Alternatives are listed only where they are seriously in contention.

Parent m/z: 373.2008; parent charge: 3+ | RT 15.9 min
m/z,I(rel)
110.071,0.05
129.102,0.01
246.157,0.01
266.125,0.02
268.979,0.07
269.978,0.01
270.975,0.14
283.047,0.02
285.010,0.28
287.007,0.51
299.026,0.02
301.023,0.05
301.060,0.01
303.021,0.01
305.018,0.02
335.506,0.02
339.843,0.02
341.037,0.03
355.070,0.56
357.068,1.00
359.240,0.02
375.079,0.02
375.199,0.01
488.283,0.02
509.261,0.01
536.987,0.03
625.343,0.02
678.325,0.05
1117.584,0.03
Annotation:
y3 +ARL 359.24
y4 +E 488.28
y5 +H 625.34
b2 +HQ 266.13
prec 1117.58
imm. H 110.07
Sequence: HQVQHEARL
How sure: 90%
Modifications: none | Formula: C47H76N18O14 | Theoretical neutral mass: 1116.5788 Da | Precursor error: +1.5 ppm | Matched intensity: 5% | Cleavages seen: 4 of 8 | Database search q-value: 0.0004 | Source protein: Nucleolar protein 6 (NOL6, Q9H6R4) | Order not fixed by the main ion series: H1-Q2, V3-Q4, A7-L9

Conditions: The sample under study is from Homo sapiens. The sample: material: primary tumor tissue (colon); clinical group: mucinous adenocarcinoma; extract: HLA class I peptides (W6/32 immunoprecipitation). Digestion protocol: none (no protease). Note that the instrument was Orbitrap Ascend.